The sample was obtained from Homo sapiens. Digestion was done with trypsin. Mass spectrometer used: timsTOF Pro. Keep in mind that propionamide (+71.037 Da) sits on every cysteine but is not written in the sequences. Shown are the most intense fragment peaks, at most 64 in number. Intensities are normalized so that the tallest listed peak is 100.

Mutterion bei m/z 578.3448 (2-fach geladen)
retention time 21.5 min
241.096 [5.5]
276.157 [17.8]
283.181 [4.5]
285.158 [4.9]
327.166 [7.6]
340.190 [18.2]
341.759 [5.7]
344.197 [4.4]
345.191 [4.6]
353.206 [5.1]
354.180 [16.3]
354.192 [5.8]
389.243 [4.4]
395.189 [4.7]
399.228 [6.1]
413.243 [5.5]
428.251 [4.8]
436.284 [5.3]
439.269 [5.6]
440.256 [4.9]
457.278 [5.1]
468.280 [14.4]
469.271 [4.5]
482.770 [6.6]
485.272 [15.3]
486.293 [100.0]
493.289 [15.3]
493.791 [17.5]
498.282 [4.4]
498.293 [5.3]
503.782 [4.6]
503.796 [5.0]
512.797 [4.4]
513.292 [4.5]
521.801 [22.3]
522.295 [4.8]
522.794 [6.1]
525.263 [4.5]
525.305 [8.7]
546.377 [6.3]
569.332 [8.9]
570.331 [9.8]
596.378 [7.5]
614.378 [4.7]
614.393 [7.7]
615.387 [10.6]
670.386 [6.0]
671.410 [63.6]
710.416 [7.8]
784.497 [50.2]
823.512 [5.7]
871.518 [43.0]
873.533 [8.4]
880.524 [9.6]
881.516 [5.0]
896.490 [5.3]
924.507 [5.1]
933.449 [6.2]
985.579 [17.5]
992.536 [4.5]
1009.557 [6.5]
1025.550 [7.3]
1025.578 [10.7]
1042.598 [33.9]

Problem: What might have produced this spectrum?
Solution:
1. IGNSLGKPLEK	very strong

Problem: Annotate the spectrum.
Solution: y4 486.293 | y6 671.410 | y7 784.497 | y8 871.518 | y10 1042.598 | y10++ 521.801 | int PLE 340.190 | y2 276.157 | y9++ M+1 493.791 | y9 985.579 | b4-H2O 354.180 | b5 485.272 | y9++ 493.289 | y4-H2O 468.280 | b9 880.524 | prec-H2O++ 569.332 | y5 614.393 | y5-H2O 596.378 | y10-NH3 1025.550 | b10 1009.557 | b7 670.386 | a5 457.278 | b3 285.158 | y10-NH3++ 513.292 | y4-NH3 469.271 | b6-NH3 525.263 | b10-NH3 992.536 | y3 389.243 | y10-H2O++ 512.797

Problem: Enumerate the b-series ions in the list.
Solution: b3, b5, b7, b9 and b10.

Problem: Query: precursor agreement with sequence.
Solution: The theoretical value, m/z 578.3402, yields a relative error of +7.9 ppm.

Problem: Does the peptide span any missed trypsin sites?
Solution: Zero missed sites.